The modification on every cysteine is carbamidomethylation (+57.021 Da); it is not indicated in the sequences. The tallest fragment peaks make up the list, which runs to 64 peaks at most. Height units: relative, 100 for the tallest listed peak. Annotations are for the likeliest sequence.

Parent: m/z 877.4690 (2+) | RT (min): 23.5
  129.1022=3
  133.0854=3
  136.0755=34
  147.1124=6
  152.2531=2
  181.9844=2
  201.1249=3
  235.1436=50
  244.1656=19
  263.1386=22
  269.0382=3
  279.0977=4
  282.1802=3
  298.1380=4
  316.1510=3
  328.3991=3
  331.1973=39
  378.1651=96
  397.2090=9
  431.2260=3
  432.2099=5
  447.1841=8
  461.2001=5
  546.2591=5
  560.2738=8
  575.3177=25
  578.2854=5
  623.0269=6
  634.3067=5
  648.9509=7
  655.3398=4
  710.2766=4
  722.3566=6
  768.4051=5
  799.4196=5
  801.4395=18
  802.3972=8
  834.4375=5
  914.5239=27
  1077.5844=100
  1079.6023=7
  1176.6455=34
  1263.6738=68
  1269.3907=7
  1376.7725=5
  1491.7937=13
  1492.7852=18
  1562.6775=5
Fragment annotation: 147.1124 is y(1) +K | 244.1656 is y(2) +P | 331.1973 is y(3) +S | 801.4395 is y(7) | 914.5239 is y(8) +I | 1077.5844 is y(9) +Y | 1176.6455 is y(10) +V | 1263.6738 is y(11) +S | 1376.7725 is y(12) +L | 1491.7937 is y(13) +D | 263.1386 is b(2) +VY | 378.1651 is b(3) +D | 578.2854 is b(5) +LS | 129.1022 is y(1)-H2O | 560.2738 is b(5)-H2O | 235.1436 is a(2) | 201.1249 is int. LS | 279.0977 is int. YD | 298.1380 is int. DLS-H2O | 316.1510 is int. DLS | 136.0755 is imm(Y) | 1492.7852 is y(13) isotope
Proposed sequence: VYDLSVYIEEVLSPK
Estimated confidence: almost certain, 99%
Elemental formula: C82H128N16O26
Calculated monoisotopic mass: 1752.9186 Da
Intensity explained: 80%
Backbone bonds with an ion: 10 of 14
Stretches of unproven order: V1-Y2, E9-L12

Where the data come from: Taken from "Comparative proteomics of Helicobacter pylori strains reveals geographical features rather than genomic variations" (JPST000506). Recorded for this sample: organism: Helicobacter pylori. The proteins underwent trypsin digestion.